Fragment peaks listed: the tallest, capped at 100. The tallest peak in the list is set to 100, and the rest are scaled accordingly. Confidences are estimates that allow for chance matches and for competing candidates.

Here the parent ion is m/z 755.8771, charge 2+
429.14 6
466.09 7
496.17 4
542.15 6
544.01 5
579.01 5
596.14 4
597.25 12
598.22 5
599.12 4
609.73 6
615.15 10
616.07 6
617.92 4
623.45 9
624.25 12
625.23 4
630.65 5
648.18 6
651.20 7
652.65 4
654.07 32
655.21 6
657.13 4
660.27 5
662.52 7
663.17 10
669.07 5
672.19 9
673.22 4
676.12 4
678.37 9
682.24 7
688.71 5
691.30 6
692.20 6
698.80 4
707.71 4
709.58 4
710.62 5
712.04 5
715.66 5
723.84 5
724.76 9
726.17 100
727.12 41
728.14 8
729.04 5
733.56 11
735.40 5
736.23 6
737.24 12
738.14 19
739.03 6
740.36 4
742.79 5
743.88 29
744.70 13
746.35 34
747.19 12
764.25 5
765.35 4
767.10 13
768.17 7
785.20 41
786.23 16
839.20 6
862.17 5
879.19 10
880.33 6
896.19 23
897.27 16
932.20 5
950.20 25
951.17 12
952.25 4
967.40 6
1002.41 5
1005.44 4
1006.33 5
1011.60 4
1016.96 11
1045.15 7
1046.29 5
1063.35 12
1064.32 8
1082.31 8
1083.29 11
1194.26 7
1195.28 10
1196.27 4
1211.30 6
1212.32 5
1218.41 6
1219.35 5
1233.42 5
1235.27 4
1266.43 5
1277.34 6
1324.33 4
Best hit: SVLEDAGIPYTMSK (99%)
Modified residues: none | Elemental formula: C66H107N15O23S | Precursor error: +0.8 ppm | Bonds covered: 7 of 13 | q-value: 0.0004 | Protein match: VOC domain-containing protein (KP509_18G063700, A0A8T2STZ1)
Peaks accounted for: y6+ (726.17) | b8+ (785.20) | y6+ iso1 (727.12) | b7-H2O+ (654.07) | y8+ (896.19) | b8+ iso1 (786.23) | y8+ iso1 (897.27) | b8-H2O+ (767.10) | b6-H2O+ or y11-H2O++ (597.25) | y8-NH3+ (879.19) | b6+ (615.15) | b7+ (672.19) | y10+ (1082.31) | y4+ (466.09) | b8-H2O+ iso1 (768.17) | b7-H2O+ iso1 (655.21) | y8-NH3+ iso1 (880.33) | b4+ (429.14) | b12+ (1277.34) | y9+ (967.40) | y7+ (839.20) | b5+ (544.01) | b7+ iso1 (673.22)

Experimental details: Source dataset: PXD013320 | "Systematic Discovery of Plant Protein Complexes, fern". Derived from Ceratopteris richardii. The sample: run type: fraction series; material: frond extract; extract: native extract, size exclusion chromatography. Digest: trypsin. Source instrument: Orbitrap Fusion. Fragment masses are of low resolution, good to about 0.5 m/z.